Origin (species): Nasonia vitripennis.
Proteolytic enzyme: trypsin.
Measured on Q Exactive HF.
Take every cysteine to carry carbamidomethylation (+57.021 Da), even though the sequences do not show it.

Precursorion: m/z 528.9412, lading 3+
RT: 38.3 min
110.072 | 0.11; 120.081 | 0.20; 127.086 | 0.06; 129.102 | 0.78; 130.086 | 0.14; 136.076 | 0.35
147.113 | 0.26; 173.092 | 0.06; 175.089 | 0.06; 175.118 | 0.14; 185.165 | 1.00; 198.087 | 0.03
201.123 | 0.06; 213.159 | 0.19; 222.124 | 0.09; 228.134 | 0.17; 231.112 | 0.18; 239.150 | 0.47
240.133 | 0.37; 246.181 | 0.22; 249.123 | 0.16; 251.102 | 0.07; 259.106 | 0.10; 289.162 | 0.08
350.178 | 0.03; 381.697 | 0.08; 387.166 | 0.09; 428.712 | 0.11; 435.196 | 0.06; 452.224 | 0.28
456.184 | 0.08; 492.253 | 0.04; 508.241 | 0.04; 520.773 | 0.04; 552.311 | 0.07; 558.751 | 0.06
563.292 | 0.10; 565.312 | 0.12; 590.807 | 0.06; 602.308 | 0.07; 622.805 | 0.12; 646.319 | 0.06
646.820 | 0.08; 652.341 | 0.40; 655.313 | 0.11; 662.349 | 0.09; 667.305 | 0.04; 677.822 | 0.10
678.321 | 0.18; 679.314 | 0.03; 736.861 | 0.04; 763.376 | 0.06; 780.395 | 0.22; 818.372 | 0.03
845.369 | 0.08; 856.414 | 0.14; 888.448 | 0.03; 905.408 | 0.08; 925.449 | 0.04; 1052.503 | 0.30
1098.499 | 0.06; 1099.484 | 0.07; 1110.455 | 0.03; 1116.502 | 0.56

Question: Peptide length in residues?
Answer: Length: 13 residues.

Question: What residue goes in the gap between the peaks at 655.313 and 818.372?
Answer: They sit 163.059 apart, and that matches tyrosine (Y) (residue mass 163.063).

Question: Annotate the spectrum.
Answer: 185.165 a2, 129.102 y1-H2O, 1116.502 y9, 136.076 imm(Y), 1052.503 y9-CH4SO, 147.113 y1, 246.181 y2, 120.081 imm(F), 213.159 b2, 678.321 y11-NH3^2, 130.086 y1-NH3, 622.805 y10^2, 655.313 y5, 677.822 y11-H2O^2, 905.408 y7, 1099.484 y9-NH3, 1098.499 y9-H2O, 558.751 y9^2, 590.807 y10-CH4SO^2, 508.241 y4, 818.372 y6

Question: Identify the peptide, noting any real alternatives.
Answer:
1. LVQKPNSYFM(ox)DVK - secure

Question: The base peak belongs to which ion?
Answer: m/z 185.165 is due to a2, that is, the first 2 residues (LV), charge 1+, minus CO.

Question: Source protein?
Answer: 40S ribosomal protein S27 (A0A7M7ISK7), residues 24 to 36.

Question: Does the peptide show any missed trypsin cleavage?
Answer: No site was missed.